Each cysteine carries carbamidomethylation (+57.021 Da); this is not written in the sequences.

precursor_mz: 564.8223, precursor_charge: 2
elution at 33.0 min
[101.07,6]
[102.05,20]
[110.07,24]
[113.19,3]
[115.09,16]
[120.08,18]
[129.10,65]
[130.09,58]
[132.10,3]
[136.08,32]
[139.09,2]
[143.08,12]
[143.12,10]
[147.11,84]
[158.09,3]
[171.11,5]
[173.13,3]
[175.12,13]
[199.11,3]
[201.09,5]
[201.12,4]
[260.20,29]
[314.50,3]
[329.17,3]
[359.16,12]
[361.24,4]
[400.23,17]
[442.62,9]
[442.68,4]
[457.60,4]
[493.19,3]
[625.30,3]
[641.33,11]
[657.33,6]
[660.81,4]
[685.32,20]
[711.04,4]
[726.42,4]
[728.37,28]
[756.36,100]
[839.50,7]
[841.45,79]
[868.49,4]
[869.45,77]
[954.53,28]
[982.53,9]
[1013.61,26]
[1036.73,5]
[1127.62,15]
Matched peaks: 147.11 = y1, 260.20 = y2, 1013.61 = y10, 359.16 = b3, 685.32 = b7, 756.36 = b8, 869.45 = b9, 982.53 = b10, 129.10 = y1-H2O, 130.09 = y1-NH3, 657.33 = a7, 728.37 = a8, 841.45 = a9, 954.53 = a10, 115.09 = int. AA-CO, 143.08 = int. AA, 171.11 = int. PT-CO, 199.11 = int. PT
Top candidate: DSRPTGAALLK
Posterior probability: 0.99
PTMs: none; Precursor error: +0.2 ppm; Explained intensity: 72%; Bond coverage: 6 of 10; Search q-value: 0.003; Protein: Alpha-D-phosphohexomutase alpha/beta/alpha domain-containing protein (HMPREF9195_00290, A0AA87TH41); Position in protein: 73-83; Neutral mass: 1127.630 Da; Residues whose order the peaks leave open: S2-R3, P4-A7

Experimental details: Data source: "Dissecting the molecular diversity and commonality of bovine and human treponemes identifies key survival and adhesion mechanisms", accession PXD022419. Enzymatic digestion was performed using trypsin. The mass spectrometer was Q Exactive.